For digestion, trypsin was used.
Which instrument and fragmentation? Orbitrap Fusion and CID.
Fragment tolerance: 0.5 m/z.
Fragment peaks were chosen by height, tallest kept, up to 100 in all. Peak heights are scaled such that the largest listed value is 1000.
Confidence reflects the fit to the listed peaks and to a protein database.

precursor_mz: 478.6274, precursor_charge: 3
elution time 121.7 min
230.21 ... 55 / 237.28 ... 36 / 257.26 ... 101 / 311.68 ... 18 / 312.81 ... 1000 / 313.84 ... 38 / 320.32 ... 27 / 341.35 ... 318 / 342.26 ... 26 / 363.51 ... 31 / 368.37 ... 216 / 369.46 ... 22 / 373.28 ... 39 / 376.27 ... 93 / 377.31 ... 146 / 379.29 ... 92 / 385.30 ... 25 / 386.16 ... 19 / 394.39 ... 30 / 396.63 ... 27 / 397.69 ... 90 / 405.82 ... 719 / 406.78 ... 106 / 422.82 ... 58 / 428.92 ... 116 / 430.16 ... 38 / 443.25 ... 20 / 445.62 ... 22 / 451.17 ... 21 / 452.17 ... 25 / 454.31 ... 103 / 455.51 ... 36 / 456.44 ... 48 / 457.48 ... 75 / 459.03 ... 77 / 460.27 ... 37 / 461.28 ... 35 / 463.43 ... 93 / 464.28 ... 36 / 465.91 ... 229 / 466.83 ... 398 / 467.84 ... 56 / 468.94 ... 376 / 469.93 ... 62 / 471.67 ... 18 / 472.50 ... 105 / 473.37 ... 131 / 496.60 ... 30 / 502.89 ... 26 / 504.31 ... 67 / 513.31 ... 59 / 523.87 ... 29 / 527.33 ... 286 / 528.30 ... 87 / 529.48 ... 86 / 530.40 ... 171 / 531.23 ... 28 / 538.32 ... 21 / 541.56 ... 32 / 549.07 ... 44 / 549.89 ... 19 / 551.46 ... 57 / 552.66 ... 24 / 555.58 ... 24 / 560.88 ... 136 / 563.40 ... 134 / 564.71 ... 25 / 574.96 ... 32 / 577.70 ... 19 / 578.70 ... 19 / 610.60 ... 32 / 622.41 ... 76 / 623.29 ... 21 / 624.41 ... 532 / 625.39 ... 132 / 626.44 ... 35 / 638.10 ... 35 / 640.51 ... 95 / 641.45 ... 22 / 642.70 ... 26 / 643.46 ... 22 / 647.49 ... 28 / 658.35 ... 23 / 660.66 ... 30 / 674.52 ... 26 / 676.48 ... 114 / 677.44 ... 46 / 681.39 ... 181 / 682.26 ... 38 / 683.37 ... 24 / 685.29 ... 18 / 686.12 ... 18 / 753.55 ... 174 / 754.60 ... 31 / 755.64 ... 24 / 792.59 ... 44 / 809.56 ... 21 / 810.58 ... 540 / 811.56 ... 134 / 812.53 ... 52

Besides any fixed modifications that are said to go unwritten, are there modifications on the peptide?
Yes, a TMT 6/10/11-plex tag on the N-terminus.

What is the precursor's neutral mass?
The neutral mass is 1432.860 Da, from (m/z − 1.00728) × 3.

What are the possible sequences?
[+229.1629]-LLPSLGPPGPTR (secure)

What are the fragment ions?
y6++ 312.81 | y7++ 341.35 | y3+ 373.28 | y8++ 397.69 | b6++ 405.82 | b7++ 454.31 | b2+ 456.44 | y5+ 527.33 | y5+ iso1 528.30 | y6+ 624.41 | y6+ iso1 625.39 | b4+ 640.51 | b4+ iso1 641.45 | y7+ 681.39 | y7+ iso1 682.26 | b5+ 753.55 | b5+ iso1 754.60 | b6+ 810.58 | b6+ iso1 811.56

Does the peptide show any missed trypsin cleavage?
None present.

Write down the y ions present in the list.
y3, y5, y6, y7 and y8.

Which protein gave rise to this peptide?
Low-density lipoprotein receptor-related protein 10 (LRP10, Q7Z4F1), residues 662 to 673.